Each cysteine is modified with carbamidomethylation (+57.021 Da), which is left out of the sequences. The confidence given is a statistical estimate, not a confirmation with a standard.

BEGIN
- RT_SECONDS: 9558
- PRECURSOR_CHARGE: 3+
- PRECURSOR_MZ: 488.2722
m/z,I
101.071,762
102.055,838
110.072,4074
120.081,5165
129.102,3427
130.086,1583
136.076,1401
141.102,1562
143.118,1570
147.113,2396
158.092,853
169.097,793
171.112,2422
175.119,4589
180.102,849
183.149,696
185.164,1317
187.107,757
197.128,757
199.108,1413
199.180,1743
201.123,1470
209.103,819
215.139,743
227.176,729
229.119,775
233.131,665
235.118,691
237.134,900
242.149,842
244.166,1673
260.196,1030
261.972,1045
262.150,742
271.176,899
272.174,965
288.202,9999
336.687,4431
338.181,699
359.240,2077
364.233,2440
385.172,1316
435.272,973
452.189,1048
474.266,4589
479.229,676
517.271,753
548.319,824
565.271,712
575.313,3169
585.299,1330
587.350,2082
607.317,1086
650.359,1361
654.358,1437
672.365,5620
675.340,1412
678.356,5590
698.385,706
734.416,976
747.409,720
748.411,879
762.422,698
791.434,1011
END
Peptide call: LLHAN(deam)GAIPTADLR
Certainty: 95%
Molecular formula: C64H107N19O20; Calculated mass: 1461.7940 Da; Backbone bonds with an ion: 10 of 13; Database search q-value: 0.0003; Source protein: Succinate dehydrogenase [ubiquinone] flavoprotein subunit, mitochondrial (TRIADDRAFT_38520, B3SD21); Precursor neutral mass: 1461.795 Da; Order not fixed by the main ion series: N5-G6, A11-D12
Fragment assignments: {"175.12": "y1", "288.20": "y2", "474.27": "y4", "575.31": "y5", "672.37": "y6", "336.69": "y6++", "227.18": "b2", "364.23": "b3", "435.27": "b4", "607.32": "b6", "678.36": "b7", "791.43": "b8", "158.09": "y1-NH3", "271.18": "y2-NH3", "654.36": "y6-H2O", "199.18": "a2", "650.36": "a7", "171.11": "internal PT-CO", "199.11": "internal PT", "201.12": "internal DL-CO", "209.10": "internal HA", "229.12": "internal DL", "242.15": "internal GAI", "385.17": "internal PTAD", "110.07": "imm. H"}

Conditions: Organism of origin: Trichoplax sp. H2. The sample: material: whole animals. Protein cleavage by trypsin. Mass spectrometer: Q Exactive. Fragmentation method: HCD.